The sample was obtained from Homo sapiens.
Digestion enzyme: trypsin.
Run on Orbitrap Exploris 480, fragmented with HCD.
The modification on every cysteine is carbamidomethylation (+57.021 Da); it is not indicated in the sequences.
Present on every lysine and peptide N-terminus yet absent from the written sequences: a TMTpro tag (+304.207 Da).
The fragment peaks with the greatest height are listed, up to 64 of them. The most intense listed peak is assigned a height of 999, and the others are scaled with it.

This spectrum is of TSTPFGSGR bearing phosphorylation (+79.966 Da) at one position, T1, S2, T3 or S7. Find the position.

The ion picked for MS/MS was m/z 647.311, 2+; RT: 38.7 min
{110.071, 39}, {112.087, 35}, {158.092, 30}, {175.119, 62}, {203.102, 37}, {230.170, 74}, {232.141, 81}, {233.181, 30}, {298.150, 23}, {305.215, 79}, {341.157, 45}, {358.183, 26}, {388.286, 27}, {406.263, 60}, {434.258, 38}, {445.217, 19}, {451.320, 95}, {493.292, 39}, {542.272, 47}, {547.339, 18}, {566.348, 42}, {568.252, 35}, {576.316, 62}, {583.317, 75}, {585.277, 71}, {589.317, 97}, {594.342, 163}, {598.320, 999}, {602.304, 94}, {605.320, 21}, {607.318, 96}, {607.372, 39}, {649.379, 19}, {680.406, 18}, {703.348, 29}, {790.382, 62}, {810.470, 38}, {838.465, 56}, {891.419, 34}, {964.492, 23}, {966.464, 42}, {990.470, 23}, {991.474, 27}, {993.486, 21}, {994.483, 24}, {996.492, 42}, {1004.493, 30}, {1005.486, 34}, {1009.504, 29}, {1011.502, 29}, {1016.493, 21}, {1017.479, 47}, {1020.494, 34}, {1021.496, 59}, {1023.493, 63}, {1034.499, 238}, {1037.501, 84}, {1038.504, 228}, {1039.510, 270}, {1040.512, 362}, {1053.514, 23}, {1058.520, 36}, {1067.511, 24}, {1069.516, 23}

Site: S7. Peptide: TSTPFGS(ph)GR. The observation of b3 at 594.342 and b5 at 838.465 is consistent with S7 and inconsistent with T3. ion(s): b2 at 493.292, b3 at 594.342 and b5 at 838.465 | fits: S7 | does not fit: S2. Evidence: b1 at 406.263, b3 at 594.342 and b5 at 838.465. Fits S7. Does not fit T1.

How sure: near certain, 99%
Annotation: 175.119: y1, 232.141: y2, 406.263: b1, 493.292: b2, 594.342: b3, 838.465: b5, 158.092: y1-17, 358.183: y4-98, 602.304: y6-98, 703.348: y7-98, 790.382: y8-98, 566.348: a3, 810.470: a5, 598.320: precursor-98(2+), 112.087: immonium R-17, 305.215: tag ion